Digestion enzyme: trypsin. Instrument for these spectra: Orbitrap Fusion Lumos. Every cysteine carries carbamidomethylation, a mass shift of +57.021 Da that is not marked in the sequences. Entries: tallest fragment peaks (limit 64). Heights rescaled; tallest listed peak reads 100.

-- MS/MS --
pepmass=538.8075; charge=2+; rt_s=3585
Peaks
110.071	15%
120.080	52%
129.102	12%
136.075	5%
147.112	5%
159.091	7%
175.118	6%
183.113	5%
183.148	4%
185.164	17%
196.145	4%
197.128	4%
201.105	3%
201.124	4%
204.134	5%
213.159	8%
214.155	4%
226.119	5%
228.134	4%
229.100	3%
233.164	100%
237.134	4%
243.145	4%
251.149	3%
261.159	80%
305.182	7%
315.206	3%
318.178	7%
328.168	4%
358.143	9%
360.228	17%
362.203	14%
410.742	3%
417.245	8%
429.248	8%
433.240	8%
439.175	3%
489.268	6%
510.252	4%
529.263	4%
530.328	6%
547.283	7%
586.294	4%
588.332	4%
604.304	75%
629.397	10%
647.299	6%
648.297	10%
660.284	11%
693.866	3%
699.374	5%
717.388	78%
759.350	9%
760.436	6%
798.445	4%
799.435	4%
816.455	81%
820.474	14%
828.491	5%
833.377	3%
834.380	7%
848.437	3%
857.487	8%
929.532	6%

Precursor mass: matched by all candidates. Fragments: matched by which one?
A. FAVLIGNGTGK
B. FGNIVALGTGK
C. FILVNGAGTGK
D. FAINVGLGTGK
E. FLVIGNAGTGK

Best fit: E
Matching the b and y ions to the spectrum gives 6 for A, 5 for B, 9 for C, 5 for D and 13 for E.

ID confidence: 99%
What each peak is:
| m/z | ion |
|---|---|
| 147.112 | y1 |
| 204.134 | y2 |
| 305.182 | y3 |
| 362.203 | y4 |
| 433.240 | y5 |
| 547.283 | y6 |
| 604.304 | y7 |
| 717.388 | y8 |
| 816.455 | y9 |
| 929.532 | y10 |
| 261.159 | b2 |
| 360.228 | b3 |
| 530.328 | b5 |
| 129.102 | y1-H2O |
| 586.294 | y7-H2O |
| 699.374 | y8-H2O |
| 798.445 | y9-H2O |
| 799.435 | y9-NH3 |
| 243.145 | b2-H2O |
| 233.164 | a2 |
| 185.164 | LV-CO internal |
| 213.159 | LV internal |
| 120.080 | imm F |
Probable co-eluting peptide: VKDSDDVPMVLVGNK, charge 3, m/z 539.28; its peaks: y3 318.178, y4 417.245, y6 629.397, b6 660.284, b7 759.350, y7 760.436, y8 857.487